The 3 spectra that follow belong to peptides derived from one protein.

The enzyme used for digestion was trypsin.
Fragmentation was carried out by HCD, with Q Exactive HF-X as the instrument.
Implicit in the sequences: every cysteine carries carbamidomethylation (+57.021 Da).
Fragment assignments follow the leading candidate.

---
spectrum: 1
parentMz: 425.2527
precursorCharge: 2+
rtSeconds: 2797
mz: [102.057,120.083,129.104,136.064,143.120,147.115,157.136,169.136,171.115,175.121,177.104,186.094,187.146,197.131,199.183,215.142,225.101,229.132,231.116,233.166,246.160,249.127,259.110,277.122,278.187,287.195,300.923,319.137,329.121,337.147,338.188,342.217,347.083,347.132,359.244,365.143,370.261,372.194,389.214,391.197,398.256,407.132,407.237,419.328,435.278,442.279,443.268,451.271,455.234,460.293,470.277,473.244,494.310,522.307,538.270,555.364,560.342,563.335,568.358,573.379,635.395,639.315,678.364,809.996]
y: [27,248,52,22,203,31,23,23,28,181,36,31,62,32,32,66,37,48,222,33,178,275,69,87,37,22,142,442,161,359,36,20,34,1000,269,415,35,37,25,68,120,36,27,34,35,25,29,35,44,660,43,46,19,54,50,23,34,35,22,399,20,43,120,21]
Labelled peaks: y(1) 175.121, y(2) 246.160, y(3) 359.244, y(4) 460.293, y(5) 573.379, y(5)++ 287.195, b(2) 277.122, y(2)-NH3 229.132, y(3)-NH3 342.217, y(4)-H2O 442.279, y(4)-NH3 443.268, y(5)-H2O 555.364, y(5)-H2O++ 278.187, b(2)-H2O 259.110, b(3)-H2O 372.194, b(4)-H2O 473.244, a(1) 102.057, a(2) 249.127, F immonium 120.083
Best candidate: EFLTLAR, 99%
Probably co-isolated: SHILAITFSER (3+, m/z 425.24): b(2) 225.101, b(3) 338.188, y(3) 391.197, b(4) 451.271, b(5) 522.307, y(4) 538.270, b(6) 635.395, y(5) 639.315

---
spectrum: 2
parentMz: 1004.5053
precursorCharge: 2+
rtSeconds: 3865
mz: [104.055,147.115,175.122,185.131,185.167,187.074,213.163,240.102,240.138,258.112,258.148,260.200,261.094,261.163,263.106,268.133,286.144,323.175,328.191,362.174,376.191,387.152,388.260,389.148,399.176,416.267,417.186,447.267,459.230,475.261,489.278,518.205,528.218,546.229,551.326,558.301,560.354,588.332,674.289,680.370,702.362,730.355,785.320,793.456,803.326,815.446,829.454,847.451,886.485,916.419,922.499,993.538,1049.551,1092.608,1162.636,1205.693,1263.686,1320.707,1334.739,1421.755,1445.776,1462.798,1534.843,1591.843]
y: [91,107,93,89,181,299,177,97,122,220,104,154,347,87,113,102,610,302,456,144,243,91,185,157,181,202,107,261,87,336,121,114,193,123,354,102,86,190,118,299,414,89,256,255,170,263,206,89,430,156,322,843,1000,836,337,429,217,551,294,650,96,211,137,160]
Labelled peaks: y(1) 147.115, y(2) 260.200, y(3) 388.260, y(4) 551.326, y(5) 680.370, y(6) 793.456, y(7) 922.499, y(8) 993.538, y(9) 1092.608, y(10) 1205.693, y(11) 1334.739, y(12) 1462.798, y(13) 1591.843, b(2) 187.074, b(3) 286.144, b(4) 417.186, b(5) 546.229, b(6) 674.289, b(8) 916.419, y(12)-NH3 1445.776, b(3)-H2O 268.133, b(4)-H2O 399.176, b(5)-H2O 528.218, b(7)-H2O 785.320, a(3) 258.148, int. EQ-H2O 240.102, int. EQ 258.112, int. ME 261.094, M immonium 104.055
Best candidate: EGVMEQEIVAEIEYQLK, 90%
Probably co-isolated: IVDFLTGTIYAINGDIQR (2+, m/z 1005.06): y(1) 175.122, b(2) 213.163, b(3) 328.191, y(3) 416.267, b(4) 475.261, y(6) 702.362, y(7) 815.446, y(8) 886.485, y(9) 1049.551, y(10) 1162.636, y(11) 1263.686, y(12) 1320.707, y(13) 1421.755, y(14) 1534.843

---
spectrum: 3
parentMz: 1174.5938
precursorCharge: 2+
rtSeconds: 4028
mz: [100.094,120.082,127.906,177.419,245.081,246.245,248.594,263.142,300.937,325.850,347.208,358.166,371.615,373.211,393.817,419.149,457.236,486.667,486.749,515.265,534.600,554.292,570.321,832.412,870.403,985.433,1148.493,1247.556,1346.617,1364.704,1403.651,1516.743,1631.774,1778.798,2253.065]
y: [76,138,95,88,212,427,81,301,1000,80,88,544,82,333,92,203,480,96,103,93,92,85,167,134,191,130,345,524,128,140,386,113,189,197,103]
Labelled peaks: y(3) 347.208, y(8) 870.403, y(9) 985.433, y(10) 1148.493, y(11) 1247.556, y(12) 1346.617, y(13) 1403.651, y(14) 1516.743, y(15) 1631.774, b(2) 245.081, b(3) 358.166, b(4) 457.236, b(5) 570.321, b(7) 832.412, int. VY 263.142, F immonium 120.082
Best candidate: DELVLFDLGVVYDGYTSDATR, 90%

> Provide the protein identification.
Xaa-Pro peptidase family protein (RAK27_06800, A0AAW9K7V1, Carnobacterium maltaromaticum).

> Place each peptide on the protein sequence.
EFLTLAR (106-112), EGVMEQEIVAEIEYQLK (168-184), DELVLFDLGVVYDGYTSDATR (218-238).

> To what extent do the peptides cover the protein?
The protein has 366 residues and they cover 45 of them (12%).